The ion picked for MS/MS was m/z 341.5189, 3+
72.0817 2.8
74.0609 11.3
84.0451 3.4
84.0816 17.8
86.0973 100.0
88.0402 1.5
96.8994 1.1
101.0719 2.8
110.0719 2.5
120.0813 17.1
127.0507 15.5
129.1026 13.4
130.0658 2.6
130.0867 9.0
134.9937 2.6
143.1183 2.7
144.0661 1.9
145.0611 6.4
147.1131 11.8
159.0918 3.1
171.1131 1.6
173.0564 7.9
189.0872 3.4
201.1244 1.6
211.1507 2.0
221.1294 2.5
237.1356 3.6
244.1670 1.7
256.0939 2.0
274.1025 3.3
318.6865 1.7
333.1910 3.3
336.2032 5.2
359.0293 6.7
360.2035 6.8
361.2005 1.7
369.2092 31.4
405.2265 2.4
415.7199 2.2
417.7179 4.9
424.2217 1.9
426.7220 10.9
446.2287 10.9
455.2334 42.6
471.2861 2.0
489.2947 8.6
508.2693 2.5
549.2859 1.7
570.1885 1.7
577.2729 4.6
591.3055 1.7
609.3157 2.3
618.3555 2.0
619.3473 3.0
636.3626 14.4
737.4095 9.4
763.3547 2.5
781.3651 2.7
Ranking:
1) LGDTFRWK - confident
PTMs: none; Calculated mass: 1021.5345 Da; Error: +0.3 ppm; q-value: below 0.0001; Neutral mass: 1021.535 Da; Order taken from the database: none
Assignments: 74.0609 y(1)++, 84.0816 K-NH3 immonium, 86.0973 L/I immonium, 88.0402 D immonium, 120.0813 F immonium, 129.1026 y(1)-H2O, 130.0867 y(1)-NH3, 143.1183 a(2), 145.0611 int. GD-CO, 147.1131 y(1), 159.0918 W immonium, 171.1131 b(2), 173.0564 int. GD, 256.0939 int. GDT-H2O, 274.1025 int. GDT, 318.6865 y(4)++, 333.1910 y(2), 360.2035 y(5)-H2O++, 369.2092 y(5)++, 405.2265 int. TFR, 417.7179 y(6)-H2O++, 426.7220 y(6)++, 446.2287 y(7)-H2O++, 455.2334 y(7)++, 471.2861 y(3)-H2O, 489.2947 y(3), 591.3055 int. TFRW, 618.3555 y(4)-H2O, 636.3626 y(4), 737.4095 y(5)

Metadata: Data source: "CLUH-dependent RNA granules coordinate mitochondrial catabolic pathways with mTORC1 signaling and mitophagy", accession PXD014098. Sample source (organism): Mus musculus. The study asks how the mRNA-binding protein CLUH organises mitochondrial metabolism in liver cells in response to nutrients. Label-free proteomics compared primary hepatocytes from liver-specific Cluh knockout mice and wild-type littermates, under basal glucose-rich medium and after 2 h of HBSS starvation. Recorded for this sample: material: primary hepatocytes; genotype: liver-specific Cluh knockout. Proteolysis: trypsin. Instrument = Q Exactive; fragmentation = HCD.